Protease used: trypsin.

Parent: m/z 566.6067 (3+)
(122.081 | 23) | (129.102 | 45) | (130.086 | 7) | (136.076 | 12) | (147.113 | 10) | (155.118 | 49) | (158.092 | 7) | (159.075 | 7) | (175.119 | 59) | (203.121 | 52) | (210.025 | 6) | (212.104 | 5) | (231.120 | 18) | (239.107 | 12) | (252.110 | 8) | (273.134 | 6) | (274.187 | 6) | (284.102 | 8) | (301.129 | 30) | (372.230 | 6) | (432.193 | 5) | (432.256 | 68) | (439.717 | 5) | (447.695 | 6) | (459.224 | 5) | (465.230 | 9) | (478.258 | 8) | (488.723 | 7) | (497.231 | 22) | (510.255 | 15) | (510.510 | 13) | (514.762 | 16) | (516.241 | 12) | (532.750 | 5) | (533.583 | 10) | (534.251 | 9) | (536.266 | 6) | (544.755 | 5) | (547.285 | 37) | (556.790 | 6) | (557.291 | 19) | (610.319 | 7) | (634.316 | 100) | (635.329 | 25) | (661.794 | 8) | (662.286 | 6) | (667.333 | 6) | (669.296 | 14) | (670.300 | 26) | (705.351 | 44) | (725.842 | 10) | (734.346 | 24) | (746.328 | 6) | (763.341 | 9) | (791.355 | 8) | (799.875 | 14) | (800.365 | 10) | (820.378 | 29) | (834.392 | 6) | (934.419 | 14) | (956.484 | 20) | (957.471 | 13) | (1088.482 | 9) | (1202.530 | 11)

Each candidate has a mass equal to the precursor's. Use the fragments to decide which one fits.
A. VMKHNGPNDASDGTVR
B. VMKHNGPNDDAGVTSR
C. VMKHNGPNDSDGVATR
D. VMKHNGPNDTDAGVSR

A.

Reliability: confident
Peaks accounted for: y(1)-NH3 158.092, int(AS) 159.075, y(1) 175.119, a(2) 203.121, int(PN) 212.104, b(2) 231.120, int(HN) 252.110, y(2) 274.187, y(4) 432.256, b(8)²⁺ 439.717, b(4)-H2O 478.258, b(9)-NH3²⁺ 488.723, b(9)²⁺ 497.231, y(10)²⁺ 516.241, b(10)²⁺ 532.750, y(15)³⁺ 533.583, y(11)²⁺ 544.755, y(5) 547.285, b(5) 610.319, y(6) 634.316, y(13)-NH3²⁺ 661.794, b(13)²⁺ 662.286, b(6) 667.333, y(13)²⁺ 670.300, y(7) 705.351, y(14)-NH3²⁺ 725.842, y(14)²⁺ 734.346, y(15)-NH3²⁺ 791.355, y(15)²⁺ 799.875, y(8) 820.378, y(9) 934.419, y(11) 1088.482, y(12) 1202.530